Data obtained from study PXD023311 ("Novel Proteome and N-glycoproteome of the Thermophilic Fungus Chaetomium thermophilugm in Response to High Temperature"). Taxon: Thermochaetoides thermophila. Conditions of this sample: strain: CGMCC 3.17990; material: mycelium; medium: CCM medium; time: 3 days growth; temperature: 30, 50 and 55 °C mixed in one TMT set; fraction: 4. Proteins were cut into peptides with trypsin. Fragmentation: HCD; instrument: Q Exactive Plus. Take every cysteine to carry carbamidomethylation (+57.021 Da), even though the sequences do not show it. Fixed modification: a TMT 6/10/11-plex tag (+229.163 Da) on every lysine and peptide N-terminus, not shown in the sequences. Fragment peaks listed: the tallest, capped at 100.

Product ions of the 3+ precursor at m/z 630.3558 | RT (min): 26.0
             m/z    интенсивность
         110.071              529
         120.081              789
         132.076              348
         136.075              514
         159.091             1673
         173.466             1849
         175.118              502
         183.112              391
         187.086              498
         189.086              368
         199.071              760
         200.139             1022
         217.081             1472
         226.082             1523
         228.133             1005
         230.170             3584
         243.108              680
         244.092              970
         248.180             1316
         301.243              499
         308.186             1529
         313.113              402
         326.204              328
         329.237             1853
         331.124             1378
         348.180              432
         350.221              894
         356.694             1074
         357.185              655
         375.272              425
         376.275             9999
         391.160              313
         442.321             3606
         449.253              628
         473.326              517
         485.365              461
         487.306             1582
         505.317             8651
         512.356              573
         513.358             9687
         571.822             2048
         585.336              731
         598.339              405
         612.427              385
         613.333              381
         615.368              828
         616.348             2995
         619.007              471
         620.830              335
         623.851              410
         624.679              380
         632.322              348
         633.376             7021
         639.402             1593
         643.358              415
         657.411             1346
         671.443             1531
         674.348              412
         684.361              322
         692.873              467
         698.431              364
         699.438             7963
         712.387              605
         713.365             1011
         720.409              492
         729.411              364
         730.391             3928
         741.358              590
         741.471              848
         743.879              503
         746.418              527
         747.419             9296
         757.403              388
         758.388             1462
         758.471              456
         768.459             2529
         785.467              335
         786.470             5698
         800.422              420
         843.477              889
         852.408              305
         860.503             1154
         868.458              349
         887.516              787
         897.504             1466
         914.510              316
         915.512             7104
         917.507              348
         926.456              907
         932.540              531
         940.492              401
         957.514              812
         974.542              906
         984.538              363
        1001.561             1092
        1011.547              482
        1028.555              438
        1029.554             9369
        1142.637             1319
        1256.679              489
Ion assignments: 376.28 -> y1 +K | 505.32 -> y2 +E | 633.38 -> y3 +Q | 747.42 -> y4 +N | 860.50 -> y5 +L | 974.54 -> y6 +N | 329.24 -> b1 +V | 442.32 -> b2 +I | 513.36 -> b3 +A | 699.44 -> b4 +W | 786.47 -> b5 +S | 915.51 -> b6 +E | 1029.55 -> b7 +N | 1142.64 -> b8 +L | 1256.68 -> b9 +N | 487.31 -> y2-H2O | 615.37 -> y3-H2O | 616.35 -> y3-NH3 | 308.19 -> y3-H2O²⁺ | 729.41 -> y4-H2O | 730.39 -> y4-NH3 | 843.48 -> y5-NH3 | 957.51 -> y6-NH3 | 768.46 -> b5-H2O | 897.50 -> b6-H2O | 1011.55 -> b7-H2O | 301.24 -> a1 | 485.37 -> a3 | 671.44 -> a4 | 758.47 -> a5 | 887.52 -> a6 | 1001.56 -> a7 | 624.68 -> precursor-NH3³⁺ | 189.09 -> SE-CO internal | 199.07 -> SE-H2O internal | 200.14 -> NL-CO internal | 217.08 -> SE internal | 226.08 -> EN-H2O internal | 228.13 -> NL internal | 243.11 -> NQ internal | 244.09 -> EN internal | 313.11 -> SEN-H2O internal | 331.12 -> SEN internal | 159.09 -> Imm-W | 230.17 -> whole tag
Shortlist:
  VIAWSENLNQEK (confidence 99%)
Mods: only the fixed ones | Matched intensity: 78% | Bond coverage: 11 of 11 | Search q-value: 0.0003 | Organism: Chaetomium thermophilum | Observed mass: 1888.046 Da | Order not fixed by the main ion series: none
Probably mixed in: GLLVEPQPEDPLEAR, charge 3, m/z 631.35; its peaks: 175.12 -> y1 | 585.34 -> y5 | 612.43 -> b4 | 741.47 -> b5 | 926.46 -> y8